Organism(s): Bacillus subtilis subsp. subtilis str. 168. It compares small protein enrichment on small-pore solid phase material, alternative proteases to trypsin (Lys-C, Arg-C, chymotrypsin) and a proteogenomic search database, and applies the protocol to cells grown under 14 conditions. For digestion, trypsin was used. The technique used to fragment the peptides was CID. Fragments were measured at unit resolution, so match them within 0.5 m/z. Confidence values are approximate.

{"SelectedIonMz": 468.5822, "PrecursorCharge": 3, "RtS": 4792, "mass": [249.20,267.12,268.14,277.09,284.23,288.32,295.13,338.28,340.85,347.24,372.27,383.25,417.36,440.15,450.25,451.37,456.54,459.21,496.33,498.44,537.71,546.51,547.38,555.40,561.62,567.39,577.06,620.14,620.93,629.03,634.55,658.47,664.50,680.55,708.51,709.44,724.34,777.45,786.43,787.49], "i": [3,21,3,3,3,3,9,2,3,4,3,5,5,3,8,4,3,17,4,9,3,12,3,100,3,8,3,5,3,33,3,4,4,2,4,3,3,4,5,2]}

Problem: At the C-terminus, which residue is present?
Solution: K = lysine.

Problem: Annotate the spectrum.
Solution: 267.12 a2 or y2-NH3 | 284.23 y2 | 295.13 b2 | 340.85 y6 2+ | 383.25 y3 | 496.33 y4 | 498.44 y9 2+ | 546.51 y10-H2O 2+ | 555.40 y10 2+ | 567.39 y5 | 629.03 y11 2+ | 680.55 y6 | 724.34 b6

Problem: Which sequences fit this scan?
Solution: FFNGEELAIVHK, probability 99%

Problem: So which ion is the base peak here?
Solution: The peak at m/z 555.40 belongs to y10 2+, i.e. the last 10 residues (NGEELAIVHK), charge 2+.

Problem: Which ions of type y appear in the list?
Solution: y2, y3, y4, y5, y6, y9, y10 and y11.

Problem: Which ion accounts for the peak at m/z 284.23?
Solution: Ion: y2. m/z: 284.23. Corresponds to the last 2 residues (HK), charge 1+.